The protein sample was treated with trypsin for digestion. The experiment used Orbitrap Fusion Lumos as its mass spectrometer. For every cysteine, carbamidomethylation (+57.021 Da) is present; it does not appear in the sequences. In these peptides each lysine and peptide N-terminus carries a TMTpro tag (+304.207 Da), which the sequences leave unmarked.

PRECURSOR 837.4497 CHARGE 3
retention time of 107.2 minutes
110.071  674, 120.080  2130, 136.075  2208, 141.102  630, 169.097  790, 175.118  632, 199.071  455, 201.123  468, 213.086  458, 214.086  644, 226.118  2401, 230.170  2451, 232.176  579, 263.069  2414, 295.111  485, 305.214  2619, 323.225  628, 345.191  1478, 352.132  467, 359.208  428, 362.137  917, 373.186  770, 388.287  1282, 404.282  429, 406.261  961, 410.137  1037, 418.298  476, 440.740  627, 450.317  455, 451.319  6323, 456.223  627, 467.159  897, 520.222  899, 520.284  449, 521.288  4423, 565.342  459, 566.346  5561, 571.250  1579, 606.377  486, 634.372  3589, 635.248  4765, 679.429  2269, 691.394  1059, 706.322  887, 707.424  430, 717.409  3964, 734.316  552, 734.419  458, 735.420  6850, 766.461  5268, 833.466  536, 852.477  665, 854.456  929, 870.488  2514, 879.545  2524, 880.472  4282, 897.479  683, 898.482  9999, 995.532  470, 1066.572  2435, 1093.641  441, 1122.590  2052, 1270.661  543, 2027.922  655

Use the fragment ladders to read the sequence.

The precursor ion (m/z 837.4497, charge 3+) has a neutral mass of 2509.327 Da.

We read the y series from the C-terminus, starting from water plus a proton (19.018):
y1 451.319: +432.301 = K(+304.21)
y2 566.346: +115.027 = D
y3 679.429: +113.083 = L/I
y4 766.461: +87.032 = S
y5 879.545: +113.084 = L/I
y7 1093.641: +214.096 = a mass that would fit D + V
The whole peptide (MH+) lies 1416.69 above the last y ion, matching a gap of unknown composition

Reading from the N-terminal end, the b series starts at a proton (1.007):
b1 406.261: +405.254 = T with the terminal +304.21
b2 521.288: +115.027 = D
b3 634.372: +113.084 = L/I
b4 735.420: +101.048 = T
b5 898.482: +163.062 = Y
b6 995.532: +97.050 = P
b7 1066.572: +71.040 = A
b9 1270.661: +204.089 = a mass that would fit F + G

Joining the ladders at b 1270.661 and y 1093.641: 147.04 = M(+15.99)

Reading, N- to C-terminus: TDLTYPA[204.089 Da]M(ox)[214.096 Da]LSLDK (unresolved stretches are given as masses). L is written for L/I.

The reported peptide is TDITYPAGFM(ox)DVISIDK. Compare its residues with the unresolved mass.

204.089 = GF (calculated 204.090)
214.096 = DV (calculated 214.095)
Peptide mass: 2509.327 Da (calculated).

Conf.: 99%
Peak annotations: 120.080 -> immonium F; 136.075 -> immonium Y; 141.102 -> int(PA-CO); 169.097 -> int(PA); 201.123 -> int(IS); 226.118 -> int(PAG); 263.069 -> int(M(ox)D); 295.111 -> int(FM(ox)); 305.214 -> tag ion; 352.132 -> int(GFM(ox)); 362.137 -> int(M(ox)DV); 373.186 -> int(PAGF); 406.261 -> b(1); 410.137 -> int(FM(ox)D); 451.319 -> y(1); 467.159 -> int(GFM(ox)D); 520.222 -> int(PAGFM(ox)); 521.288 -> b(2); 566.346 -> y(2); 606.377 -> a(3); 634.372 -> b(3); 635.248 -> int(PAGFM(ox)D); 679.429 -> y(3); 707.424 -> a(4); 717.409 -> b(4)-H2O; 735.420 -> b(4); 766.461 -> y(4); 870.488 -> a(5); 879.545 -> y(5); 880.472 -> b(5)-H2O; 898.482 -> b(5); 995.532 -> b(6); 1066.572 -> b(7); 1093.641 -> y(7); 1270.661 -> b(9)